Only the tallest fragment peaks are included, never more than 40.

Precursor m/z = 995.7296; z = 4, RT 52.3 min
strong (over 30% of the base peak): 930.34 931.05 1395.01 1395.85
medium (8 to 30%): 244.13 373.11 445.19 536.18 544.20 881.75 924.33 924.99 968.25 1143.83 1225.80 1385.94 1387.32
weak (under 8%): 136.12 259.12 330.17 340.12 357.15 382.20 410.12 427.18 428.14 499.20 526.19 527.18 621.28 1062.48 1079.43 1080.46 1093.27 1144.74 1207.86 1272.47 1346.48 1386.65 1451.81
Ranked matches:
1. SGNADVYENEIPGGQYTNLHFQAHSMGLGNKFKEVK | 0.90
Modifications: none
Theoretical neutral mass: 3978.8959 Da
Precursor mass error: -1.7 ppm
Intensity explained: 55%
Cleavages seen: 9 of 35
Matched peaks: 1093.27 [y19++]; 1143.83 [y20++]; 1395.01 [y25++]; 930.34 [y25+++]; 968.25 [y26+++]; 259.12 [b3]; 330.17 [b4]; 445.19 [b5]; 544.20 [b6]; 1079.43 [b10]; 881.75 [b24+++]; 357.15 [y3-H2O]; 1385.94 [y25-H2O++]; 924.33 [y25-H2O+++]; 427.18 [b5-H2O]; 428.14 [b5-NH3]; 526.19 [b6-H2O]; 527.18 [b6-NH3]; 1272.47 [b12-NH3]; 1386.65 [b14-NH3]; 136.12 [imm Y]

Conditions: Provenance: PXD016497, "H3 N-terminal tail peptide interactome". The sample material stems from Xenopus laevis. Proteolysis was carried out with trypsin. Measured on Orbitrap Fusion (HCD). Fragment m/z values are accurate only to about 0.5.